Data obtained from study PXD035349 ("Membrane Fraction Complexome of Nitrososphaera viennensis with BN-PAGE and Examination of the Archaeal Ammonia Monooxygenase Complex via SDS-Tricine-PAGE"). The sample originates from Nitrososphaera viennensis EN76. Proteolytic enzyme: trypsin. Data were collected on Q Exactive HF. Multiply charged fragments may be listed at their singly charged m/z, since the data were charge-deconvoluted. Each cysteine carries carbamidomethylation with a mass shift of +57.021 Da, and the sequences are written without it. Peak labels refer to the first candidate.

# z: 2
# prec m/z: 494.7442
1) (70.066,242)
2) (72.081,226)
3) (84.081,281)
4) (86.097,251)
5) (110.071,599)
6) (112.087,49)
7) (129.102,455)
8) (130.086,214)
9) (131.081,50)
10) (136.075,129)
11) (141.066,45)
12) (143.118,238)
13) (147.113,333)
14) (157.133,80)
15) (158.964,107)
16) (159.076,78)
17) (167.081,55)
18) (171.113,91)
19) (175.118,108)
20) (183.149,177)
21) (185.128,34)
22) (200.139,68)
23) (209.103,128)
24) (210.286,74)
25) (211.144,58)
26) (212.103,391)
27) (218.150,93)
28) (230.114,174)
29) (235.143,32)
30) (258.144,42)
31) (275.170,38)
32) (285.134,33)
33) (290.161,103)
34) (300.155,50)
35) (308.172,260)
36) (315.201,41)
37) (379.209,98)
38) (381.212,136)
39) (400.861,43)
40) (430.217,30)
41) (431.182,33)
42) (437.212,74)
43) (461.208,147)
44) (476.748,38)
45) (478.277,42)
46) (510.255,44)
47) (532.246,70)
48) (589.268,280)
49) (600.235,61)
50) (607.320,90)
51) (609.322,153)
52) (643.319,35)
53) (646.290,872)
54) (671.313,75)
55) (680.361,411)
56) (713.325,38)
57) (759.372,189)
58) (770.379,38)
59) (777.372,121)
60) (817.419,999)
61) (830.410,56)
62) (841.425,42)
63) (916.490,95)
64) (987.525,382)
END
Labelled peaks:
* 175.118 = y1
* 461.208 = y5
* 532.246 = y6
* 589.268 = y7
* 646.290 = y8
* 759.372 = y9
* 830.410 = y10
* 159.076 = b2
* 230.114 = b3
* 141.066 = b2-H2O
* 212.103 = b3-H2O
* 131.081 = a2
* 86.097 = imm(L/I)
* 112.087 = imm(R-NH3)
Putative peptide: ASALGGAGGGDR
Confidence: 99%
Calculated mass: 987.4734 Da
Error: +0.5 ppm
Matched intensity: 27%
Bonds covered: 7 of 11
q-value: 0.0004
Order not shown by the fragments: A1-S2, G8-D11